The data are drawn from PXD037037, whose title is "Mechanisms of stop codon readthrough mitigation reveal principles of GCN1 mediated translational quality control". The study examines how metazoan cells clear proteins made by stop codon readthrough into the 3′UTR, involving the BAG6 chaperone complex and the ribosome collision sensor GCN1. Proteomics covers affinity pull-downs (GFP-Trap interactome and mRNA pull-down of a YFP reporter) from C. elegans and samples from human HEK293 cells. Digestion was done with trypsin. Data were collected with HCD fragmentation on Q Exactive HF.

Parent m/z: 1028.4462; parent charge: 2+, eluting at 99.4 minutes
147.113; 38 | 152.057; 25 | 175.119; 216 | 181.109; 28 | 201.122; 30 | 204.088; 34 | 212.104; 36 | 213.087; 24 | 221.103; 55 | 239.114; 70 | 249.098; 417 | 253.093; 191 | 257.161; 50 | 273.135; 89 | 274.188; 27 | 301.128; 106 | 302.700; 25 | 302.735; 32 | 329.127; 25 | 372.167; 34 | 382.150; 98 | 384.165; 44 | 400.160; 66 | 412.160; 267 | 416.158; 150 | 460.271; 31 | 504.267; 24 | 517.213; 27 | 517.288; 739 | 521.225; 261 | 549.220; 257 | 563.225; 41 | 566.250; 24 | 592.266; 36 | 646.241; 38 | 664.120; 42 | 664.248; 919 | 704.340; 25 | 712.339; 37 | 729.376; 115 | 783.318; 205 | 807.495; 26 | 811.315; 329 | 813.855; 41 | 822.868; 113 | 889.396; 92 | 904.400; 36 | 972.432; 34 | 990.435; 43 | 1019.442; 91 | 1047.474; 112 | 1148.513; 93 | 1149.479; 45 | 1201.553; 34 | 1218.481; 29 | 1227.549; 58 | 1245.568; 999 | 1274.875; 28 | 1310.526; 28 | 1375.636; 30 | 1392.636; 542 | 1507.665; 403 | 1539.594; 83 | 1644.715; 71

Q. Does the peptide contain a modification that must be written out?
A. Yes - cyclisation to pyroglutamate on the N-terminus and carbamidomethylation on C11.

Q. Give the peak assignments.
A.
  175.119 y(1)
  213.087 internal PD
  221.103 a(2)
  249.098 b(2)
  253.093 internal HD
  257.161 y(2)-17
  273.135 internal HY-28
  274.188 y(2)
  301.128 internal HY
  384.165 a(3)
  400.160 internal HDF
  412.160 b(3)
  416.158 internal YHD
  460.271 y(3)
  517.288 y(4)
  521.225 a(4)
  549.220 b(4)
  563.225 internal YHDF
  566.250 y(10)-17^2
  646.241 b(5)-18
  664.248 b(5)
  712.339 y(6)-17
  729.376 y(6)
  783.318 a(6)
  811.315 b(6)
  813.855 y(14)-18^2
  822.868 y(14)^2
  889.396 y(7)
  904.400 y(15)^2
  972.432 y(8)-18
  990.435 y(8)
  1019.442 parent-18^2
  1047.474 y(9)
  1148.513 y(10)
  1149.479 b(10)-18
  1227.549 y(11)-18
  1245.568 y(11)
  1392.636 y(12)
  1507.665 y(13)
  1539.594 b(13)
  1644.715 y(14)

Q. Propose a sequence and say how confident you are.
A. [Gln->pyro-Glu]-QHYHDFPTGTC[Carbamidomethyl]PDGWVR, probability 99%

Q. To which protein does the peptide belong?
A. C-type lectin domain-containing protein (clec-266, H2KZ07, Caenorhabditis elegans), residues 84 to 100.

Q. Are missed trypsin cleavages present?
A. Missed sites: 0.

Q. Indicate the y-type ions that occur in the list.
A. y1, y2, y3, y4, y6, y7, y8, y9, y10, y11, y12, y13, y14 and y15.

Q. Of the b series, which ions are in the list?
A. b2, b3, b4, b5, b6 and b13.